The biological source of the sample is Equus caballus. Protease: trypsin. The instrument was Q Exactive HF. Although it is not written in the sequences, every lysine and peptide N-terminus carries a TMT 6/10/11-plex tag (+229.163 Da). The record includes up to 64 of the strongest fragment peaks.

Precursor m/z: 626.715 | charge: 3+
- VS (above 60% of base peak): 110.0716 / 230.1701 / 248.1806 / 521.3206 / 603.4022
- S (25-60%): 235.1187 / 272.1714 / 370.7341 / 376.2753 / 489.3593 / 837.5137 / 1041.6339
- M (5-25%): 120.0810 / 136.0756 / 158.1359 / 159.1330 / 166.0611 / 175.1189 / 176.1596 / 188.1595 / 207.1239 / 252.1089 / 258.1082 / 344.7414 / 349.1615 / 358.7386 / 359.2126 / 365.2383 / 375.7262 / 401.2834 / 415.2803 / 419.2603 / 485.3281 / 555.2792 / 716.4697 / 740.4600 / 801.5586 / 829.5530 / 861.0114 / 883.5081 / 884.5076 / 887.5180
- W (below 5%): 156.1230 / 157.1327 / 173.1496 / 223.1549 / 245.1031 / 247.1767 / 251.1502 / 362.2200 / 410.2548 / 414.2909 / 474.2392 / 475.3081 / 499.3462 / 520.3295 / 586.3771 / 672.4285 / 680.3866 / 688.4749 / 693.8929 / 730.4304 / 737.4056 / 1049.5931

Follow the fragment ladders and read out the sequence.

The 3+ precursor at m/z 626.715 corresponds to a neutral mass of 1877.123 Da.

For the y series, read from the C-terminus and start from water plus a proton (19.018):
y1 376.2753: +357.2575 = K(+229.16)
y2 489.3593: +113.0840 = L/I
y3 603.4022: +114.0429 = N
y4 740.4600: +137.0578 = H
y5 837.5137: +97.0537 = P
y7 1049.5931: +212.0794 = tentatively D + P, order unknown
From the end of the y ladder to the whole peptide (MH+): 828.54 = an unread stretch

b series, reading in from the N-terminus, initial value a proton (1.007):
b1 359.2126: +358.2053 = E with the terminal +229.16
b2 716.4697: +357.2571 = K(+229.16)
b3 829.5530: +113.0833 = L/I
b5 1041.6339: +212.0809 = tentatively D + P, order unknown

So far the sequence reads EKL[212.0809 Da]PHNLK, with masses in place of the unread parts. Read L as L or I.

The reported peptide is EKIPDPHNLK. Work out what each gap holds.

PD accounts for the 212.0809 gap (calc. 212.080).
The peptide's calculated mass is 1877.134 Da.

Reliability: 0.99
Peak labels: 110.0716 imm. H; 207.1239 PH-CO internal; 230.1701 whole tag; 235.1187 PH internal; 252.1089 HN internal; 349.1615 PHN internal; 358.7386 b2(2+); 359.2126 b1; 362.2200 y4-NH3(2+); 370.7341 y4(2+); 376.2753 y1; 415.2803 b3(2+); 419.2603 y5(2+); 489.3593 y2; 521.3206 b5(2+); 586.3771 y3-NH3; 603.4022 y3; 688.4749 a2; 716.4697 b2; 740.4600 y4; 801.5586 a3; 829.5530 b3; 837.5137 y5; 1041.6339 b5; 1049.5931 y7